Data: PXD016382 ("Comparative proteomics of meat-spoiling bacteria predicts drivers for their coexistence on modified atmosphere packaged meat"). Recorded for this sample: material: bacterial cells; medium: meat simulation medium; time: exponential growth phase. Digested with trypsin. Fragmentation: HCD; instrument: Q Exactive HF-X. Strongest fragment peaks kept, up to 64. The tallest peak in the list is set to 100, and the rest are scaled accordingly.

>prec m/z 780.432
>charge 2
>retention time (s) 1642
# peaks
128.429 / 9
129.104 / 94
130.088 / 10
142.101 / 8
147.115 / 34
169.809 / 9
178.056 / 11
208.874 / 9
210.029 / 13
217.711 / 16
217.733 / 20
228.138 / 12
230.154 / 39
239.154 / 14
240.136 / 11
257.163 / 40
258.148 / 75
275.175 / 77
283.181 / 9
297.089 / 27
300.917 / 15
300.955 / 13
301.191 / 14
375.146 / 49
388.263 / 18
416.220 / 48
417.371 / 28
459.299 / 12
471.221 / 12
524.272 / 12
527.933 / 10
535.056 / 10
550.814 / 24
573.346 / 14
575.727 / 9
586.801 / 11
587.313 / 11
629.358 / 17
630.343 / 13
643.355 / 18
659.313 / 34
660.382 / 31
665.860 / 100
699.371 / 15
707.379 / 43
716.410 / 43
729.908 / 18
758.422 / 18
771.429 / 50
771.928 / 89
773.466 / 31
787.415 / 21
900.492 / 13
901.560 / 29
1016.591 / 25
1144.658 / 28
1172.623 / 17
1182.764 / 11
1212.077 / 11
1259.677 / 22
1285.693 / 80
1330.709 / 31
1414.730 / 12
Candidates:
1. TKADQDKLSNAIQK 0.99
Monoisotopic mass: 1558.8315 Da | Explained intensity: 71% | Cleavages seen: 13 of 13 | Measured neutral mass: 1558.849 Da | Order taken from the database: none
Fragment ions: 129.104 (y1-H2O), 130.088 (y1-NH3), 147.115 (y1), 230.154 (b2), 257.163 (y2-H2O), 258.148 (y2-NH3), 275.175 (y2), 283.181 (b3-H2O), 301.191 (b3), 388.263 (y3), 416.220 (b4), 459.299 (y4), 573.346 (y5), 586.801 (b11(2+)), 630.343 (y11(2+)), 643.355 (b12(2+)), 659.313 (b6), 660.382 (y6), 665.860 (y12(2+)), 707.379 (b13(2+)), 729.908 (y13(2+)), 771.429 (p-H2O(2+)), 771.928 (p-NH3(2+)), 773.466 (y7), 787.415 (b7), 900.492 (b8), 901.560 (y8), 1016.591 (y9), 1144.658 (y10), 1172.623 (b11), 1259.677 (y11), 1285.693 (b12), 1330.709 (y12)